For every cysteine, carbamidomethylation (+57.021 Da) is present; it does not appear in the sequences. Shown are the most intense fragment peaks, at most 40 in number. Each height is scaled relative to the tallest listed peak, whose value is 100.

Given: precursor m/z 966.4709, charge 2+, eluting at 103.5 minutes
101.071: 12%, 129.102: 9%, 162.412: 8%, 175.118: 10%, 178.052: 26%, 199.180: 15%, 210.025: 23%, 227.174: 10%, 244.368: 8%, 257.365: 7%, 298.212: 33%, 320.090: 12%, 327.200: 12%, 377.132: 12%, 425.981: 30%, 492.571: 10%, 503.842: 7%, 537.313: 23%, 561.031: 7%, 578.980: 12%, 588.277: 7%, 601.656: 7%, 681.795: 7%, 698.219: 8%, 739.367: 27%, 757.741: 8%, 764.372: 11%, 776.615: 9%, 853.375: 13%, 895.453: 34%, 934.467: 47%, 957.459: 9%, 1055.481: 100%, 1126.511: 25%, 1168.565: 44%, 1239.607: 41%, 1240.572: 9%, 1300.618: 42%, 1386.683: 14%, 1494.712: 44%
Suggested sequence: ILDGM[Oxidation]FAICGVSDSKFR (near certain)
Modifications: oxidation on M5
Precursor mass error: -0.4 ppm
Bonds covered: 9 of 16
Taxon: Homo sapiens
Residues whose order the peaks leave open: D3-M5, G10-V11, S12-D13, S14-F16
Peak annotations: 175.118 y(1); 537.313 y(4); 739.367 y(6); 895.453 y(8); 1055.481 y(9); 1168.565 y(10); 1239.607 y(11); 1386.683 y(12); 853.375 y(15)(2+); 227.174 b(2); 764.372 b(7); 199.180 a(2); 934.467 p-CH4SO(2+); 957.459 p-H2O(2+); 320.090 internal-DGM[Oxidation]

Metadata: organism=Homo sapiens. The sample: material: UPS1 protein standard spike-in; dose: 600 fmol UPS1; method: Q Exactive shotgun LC-MS/MS. The peptides come from proteins digested with trypsin. Fragmentation method: HCD.